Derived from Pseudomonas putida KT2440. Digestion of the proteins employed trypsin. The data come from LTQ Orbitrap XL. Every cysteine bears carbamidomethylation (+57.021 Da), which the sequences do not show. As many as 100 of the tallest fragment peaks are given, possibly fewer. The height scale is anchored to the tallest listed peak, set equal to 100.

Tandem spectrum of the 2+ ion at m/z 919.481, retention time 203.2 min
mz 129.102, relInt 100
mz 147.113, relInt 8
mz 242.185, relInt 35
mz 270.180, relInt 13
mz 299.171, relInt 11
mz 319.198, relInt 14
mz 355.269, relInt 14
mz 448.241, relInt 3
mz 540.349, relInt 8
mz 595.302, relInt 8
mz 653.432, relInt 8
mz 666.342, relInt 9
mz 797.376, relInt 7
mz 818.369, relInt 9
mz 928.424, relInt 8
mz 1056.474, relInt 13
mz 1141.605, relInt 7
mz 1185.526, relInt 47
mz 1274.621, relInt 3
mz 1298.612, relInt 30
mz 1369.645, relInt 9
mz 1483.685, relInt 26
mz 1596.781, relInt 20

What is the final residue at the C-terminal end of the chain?
Lysine (K).

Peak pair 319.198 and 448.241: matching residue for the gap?
Gap of 129.043 observed, consistent with residue mass 129.043 for glutamate (E).

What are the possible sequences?
LKLNAIEQMMAFETAK
ID confidence: 0.99

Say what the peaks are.
129.102 (y1-H2O), 1185.526 (y10), 242.185 (b2), 1298.612 (y11), 1483.685 (y13), 1596.781 (y14), 355.269 (b3), 319.198 (y3), 1056.474 (y9), 299.171 (LNA internal), 1369.645 (y12), 666.342 (y6), 928.424 (y8), 595.302 (y5), 147.113 (y1), 653.432 (b6), 540.349 (b5), 797.376 (y7), 448.241 (y4)

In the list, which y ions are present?
y1, y3, y4, y5, y6, y7, y8, y9, y10, y11, y12, y13 and y14.

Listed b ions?
b2, b3, b5 and b6.

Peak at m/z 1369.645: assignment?
Assignment for m/z 1369.645: y12, i.e. the last 12 residues (AIEQMMAFETAK), charge 1+.